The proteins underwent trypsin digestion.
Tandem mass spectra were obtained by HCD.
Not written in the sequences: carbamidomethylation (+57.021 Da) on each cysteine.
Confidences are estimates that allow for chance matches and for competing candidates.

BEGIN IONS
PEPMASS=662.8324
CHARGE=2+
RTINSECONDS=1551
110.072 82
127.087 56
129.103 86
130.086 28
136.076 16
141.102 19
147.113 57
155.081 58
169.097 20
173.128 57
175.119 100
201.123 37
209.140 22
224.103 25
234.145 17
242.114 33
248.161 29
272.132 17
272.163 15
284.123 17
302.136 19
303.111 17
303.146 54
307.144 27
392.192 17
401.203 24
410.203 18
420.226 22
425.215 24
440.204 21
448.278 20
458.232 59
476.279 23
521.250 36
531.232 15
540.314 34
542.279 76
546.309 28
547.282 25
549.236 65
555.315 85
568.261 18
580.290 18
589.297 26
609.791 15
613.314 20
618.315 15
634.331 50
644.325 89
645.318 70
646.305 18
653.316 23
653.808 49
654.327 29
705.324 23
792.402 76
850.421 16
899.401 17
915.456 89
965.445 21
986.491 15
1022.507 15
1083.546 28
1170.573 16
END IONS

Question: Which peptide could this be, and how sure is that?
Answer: {"GPSPAPLHQHHF": 0.99}

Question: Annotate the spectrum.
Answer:
110.072	immonium H
127.087	a(2)
155.081	b(2)
224.103	b(3)-H2O
242.114	b(3)
303.146	y(2)
392.192	b(5)-H2O
410.203	b(5)
440.204	y(3)
458.232	y(7)++
542.279	y(9)++
568.261	y(4)
580.290	b(11)++
705.324	y(5)
915.456	y(7)
986.491	y(8)
1022.507	b(10)
1083.546	y(9)
1170.573	y(10)

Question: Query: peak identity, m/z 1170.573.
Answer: m/z 1170.573: y(10), the last 10 residues (SPAPLHQHHF), charge 1+.